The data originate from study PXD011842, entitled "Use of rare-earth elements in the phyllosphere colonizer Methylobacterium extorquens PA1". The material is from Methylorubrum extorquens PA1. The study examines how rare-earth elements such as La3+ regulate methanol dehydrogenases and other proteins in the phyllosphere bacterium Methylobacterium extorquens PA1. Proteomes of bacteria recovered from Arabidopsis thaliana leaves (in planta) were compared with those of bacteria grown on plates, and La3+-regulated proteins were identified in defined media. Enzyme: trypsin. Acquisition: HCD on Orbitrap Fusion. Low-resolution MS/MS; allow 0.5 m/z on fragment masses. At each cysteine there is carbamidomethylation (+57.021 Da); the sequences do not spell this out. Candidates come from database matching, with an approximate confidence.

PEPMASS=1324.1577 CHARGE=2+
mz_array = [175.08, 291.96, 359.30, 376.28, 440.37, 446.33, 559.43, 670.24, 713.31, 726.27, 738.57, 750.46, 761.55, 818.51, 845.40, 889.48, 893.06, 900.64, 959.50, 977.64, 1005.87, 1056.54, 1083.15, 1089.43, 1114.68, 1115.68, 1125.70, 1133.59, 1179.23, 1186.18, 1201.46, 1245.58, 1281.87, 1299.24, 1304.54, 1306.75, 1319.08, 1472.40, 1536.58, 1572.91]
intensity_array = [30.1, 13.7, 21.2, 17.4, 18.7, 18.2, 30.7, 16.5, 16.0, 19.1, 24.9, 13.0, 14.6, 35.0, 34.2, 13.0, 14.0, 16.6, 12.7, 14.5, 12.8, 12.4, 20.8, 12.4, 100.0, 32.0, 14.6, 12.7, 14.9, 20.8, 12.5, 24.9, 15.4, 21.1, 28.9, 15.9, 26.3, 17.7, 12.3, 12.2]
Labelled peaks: 175.08: y1, 359.30: y3, 446.33: y4, 559.43: y5, 761.55: y7, 818.51: y8, 889.48: y9, 1114.68: y11, 1115.68: y11+i
Best match: LVSGEWTATMNLTEPQAGSDLSALR
Estimated confidence: 90%
Also possible: none
Modified residues: none; Calculated monoisotopic mass: 2646.2959 Da; Bonds covered: 8 of 24; From protein: 3-methylmercaptopropionyl-CoA dehydrogenase (KEC54_23040, A0AAX3WFE2); Protein positions: 151-175; Organism: Methylorubrum extorquens; Precursor neutral mass: 2646.301 Da